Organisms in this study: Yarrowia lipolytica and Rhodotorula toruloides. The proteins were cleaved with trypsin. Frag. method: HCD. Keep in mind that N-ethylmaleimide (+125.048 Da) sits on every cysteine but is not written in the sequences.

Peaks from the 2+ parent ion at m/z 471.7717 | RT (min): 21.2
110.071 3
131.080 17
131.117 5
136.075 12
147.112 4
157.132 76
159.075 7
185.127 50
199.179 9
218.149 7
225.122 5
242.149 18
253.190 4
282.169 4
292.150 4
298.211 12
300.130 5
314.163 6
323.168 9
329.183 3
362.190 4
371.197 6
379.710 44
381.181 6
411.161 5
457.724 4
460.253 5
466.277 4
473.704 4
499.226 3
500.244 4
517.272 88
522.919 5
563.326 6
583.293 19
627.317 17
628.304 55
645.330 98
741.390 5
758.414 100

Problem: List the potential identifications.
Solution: ALIQGNQAK (prob. 0.99)

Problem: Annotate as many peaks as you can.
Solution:
ion	m/z
y_1	147.112
a_2	157.132
b_2	185.127
y_2	218.149
int(IQ)	242.149
b_3	298.211
int(QGN)	300.130
y_6++	323.168
y_3-NH3	329.183
y_7-NH3++	371.197
y_7++	379.710
y_4	460.253
y_5-NH3	500.244
y_5	517.272
y_6-NH3	628.304
y_6	645.330
y_7-NH3	741.390
y_7	758.414

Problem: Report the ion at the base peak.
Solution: The ion y_7 gives the peak at m/z 758.414; it corresponds to the last 7 residues (IQGNQAK), charge 1+.

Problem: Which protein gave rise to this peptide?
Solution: J domain-containing protein (AAT19DRAFT_15526, A0A2T0A7I9, Rhodotorula toruloides), residues 719 to 727; it is shared, with other genes numbering 3.

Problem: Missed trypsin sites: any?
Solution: The peptide contains none.